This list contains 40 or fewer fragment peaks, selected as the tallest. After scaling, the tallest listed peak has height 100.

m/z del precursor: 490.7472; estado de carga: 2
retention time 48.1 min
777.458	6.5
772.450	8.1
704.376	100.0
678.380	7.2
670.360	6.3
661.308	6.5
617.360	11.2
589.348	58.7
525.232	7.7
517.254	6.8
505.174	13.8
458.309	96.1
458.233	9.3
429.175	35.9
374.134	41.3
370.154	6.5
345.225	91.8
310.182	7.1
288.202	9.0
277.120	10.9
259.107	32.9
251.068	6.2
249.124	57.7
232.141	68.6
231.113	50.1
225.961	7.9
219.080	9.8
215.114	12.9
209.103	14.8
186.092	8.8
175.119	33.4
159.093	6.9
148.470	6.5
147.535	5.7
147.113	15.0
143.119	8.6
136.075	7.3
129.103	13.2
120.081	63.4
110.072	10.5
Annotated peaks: [(175.119, "y1 +R"), (232.141, "y2 +G"), (345.225, "y3 +L"), (458.309, "y4 +L"), (589.348, "y5 +M"), (704.376, "y6 +D"), (277.120, "b2 +EF"), (215.114, "y2-NH3"), (259.107, "b2-H2O"), (374.134, "b3-H2O"), (505.174, "b4-H2O"), (249.124, "a2"), (120.081, "imm F")]
Shortlist:
#1 EFDMLLGR: almost certain
Molecular formula: C43H69N11O13S | Calculated monoisotopic mass: 979.4797 Da | Precursor error: +0.1 ppm | Intensity explained: 69% | Cleavages seen: 6 of 7 | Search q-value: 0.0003 | Precursor neutral mass: 979.480 Da | Residues whose order the peaks leave open: E1-F2

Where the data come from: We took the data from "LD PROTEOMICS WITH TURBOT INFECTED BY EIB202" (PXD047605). The sample is from Scophthalmus maximus. Experimental condition: material: liver lipid droplets; time: 48 hours post-injection; treatment: PBS injection (control). The digesting enzyme was trypsin. The instrument was Q Exactive HF, and the fragmentation method was HCD.